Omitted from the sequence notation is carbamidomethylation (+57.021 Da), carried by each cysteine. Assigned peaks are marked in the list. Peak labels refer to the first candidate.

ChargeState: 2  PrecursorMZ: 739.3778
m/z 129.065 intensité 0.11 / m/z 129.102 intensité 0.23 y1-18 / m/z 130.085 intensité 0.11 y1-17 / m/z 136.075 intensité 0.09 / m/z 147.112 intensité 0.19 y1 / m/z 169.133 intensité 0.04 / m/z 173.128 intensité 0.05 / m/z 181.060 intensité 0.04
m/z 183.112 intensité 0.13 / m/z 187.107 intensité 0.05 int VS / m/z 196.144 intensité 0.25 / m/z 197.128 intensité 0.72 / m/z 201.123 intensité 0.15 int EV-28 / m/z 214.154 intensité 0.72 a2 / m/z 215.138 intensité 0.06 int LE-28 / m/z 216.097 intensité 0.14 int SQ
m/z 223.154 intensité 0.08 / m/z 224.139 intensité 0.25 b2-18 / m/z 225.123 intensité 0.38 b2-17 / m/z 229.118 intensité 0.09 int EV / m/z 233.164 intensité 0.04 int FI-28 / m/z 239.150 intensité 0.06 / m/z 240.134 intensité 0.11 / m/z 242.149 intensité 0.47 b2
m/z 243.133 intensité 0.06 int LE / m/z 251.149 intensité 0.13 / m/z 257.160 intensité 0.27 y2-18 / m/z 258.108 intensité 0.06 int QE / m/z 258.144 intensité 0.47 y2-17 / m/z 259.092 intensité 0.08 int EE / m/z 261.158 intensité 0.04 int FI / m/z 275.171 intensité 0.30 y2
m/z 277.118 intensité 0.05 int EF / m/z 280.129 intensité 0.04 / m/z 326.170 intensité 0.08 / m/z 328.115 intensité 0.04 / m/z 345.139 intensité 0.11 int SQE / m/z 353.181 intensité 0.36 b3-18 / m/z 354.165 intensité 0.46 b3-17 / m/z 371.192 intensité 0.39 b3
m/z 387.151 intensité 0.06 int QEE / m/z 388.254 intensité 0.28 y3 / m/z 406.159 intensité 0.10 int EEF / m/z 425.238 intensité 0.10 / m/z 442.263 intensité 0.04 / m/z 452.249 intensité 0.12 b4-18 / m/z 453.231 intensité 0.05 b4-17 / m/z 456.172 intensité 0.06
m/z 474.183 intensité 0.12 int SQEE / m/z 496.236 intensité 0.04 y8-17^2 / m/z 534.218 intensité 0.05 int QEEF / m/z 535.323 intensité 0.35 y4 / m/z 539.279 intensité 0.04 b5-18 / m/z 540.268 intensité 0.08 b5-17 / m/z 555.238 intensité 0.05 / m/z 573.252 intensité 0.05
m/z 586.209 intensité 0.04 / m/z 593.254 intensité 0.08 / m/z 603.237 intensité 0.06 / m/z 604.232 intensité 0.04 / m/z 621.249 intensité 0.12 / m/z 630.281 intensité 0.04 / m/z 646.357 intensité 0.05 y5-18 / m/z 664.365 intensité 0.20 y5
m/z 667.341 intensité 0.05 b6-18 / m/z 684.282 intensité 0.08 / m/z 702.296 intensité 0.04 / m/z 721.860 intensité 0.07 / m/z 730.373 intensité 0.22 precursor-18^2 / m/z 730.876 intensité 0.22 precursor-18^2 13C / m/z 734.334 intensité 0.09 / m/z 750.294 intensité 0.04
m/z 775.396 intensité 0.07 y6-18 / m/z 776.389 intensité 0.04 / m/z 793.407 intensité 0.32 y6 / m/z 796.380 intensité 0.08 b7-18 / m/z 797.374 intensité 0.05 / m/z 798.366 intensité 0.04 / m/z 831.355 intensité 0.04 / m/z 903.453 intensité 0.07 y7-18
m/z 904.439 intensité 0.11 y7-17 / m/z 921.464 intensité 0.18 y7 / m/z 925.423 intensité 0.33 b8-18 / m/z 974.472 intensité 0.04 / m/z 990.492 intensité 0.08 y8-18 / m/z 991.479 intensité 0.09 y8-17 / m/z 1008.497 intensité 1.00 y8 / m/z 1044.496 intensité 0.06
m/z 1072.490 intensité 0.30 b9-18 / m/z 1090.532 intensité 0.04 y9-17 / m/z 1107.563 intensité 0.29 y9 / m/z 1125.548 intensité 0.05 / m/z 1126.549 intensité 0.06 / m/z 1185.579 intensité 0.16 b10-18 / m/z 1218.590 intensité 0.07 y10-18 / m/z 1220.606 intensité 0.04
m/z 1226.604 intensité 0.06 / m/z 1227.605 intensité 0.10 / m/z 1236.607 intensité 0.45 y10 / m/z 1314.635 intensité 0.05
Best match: QLEVSQEEFIQK
Posterior probability: 99%
Close rivals: none close
Elemental formula: C65H104N16O23
Calculated monoisotopic mass: 1476.7460 Da
Mass error: -3.4 ppm
Intensity explained: 76%
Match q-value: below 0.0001
Protein: Sodium/hydrogen exchanger (Fjoh_5016, A5F9V8)
Organism: Flavobacterium johnsoniae
Precursor neutral mass: 1476.741 Da
Residues whose order the peaks leave open: Q1-L2

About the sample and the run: This one is from Flavobacterium johnsoniae UW101. Sample details: strain: UW101; extract: SDS-PAGE gel bands, trypsin digest. Proteins were digested with trypsin. The mass spectrometer was Orbitrap Fusion Lumos.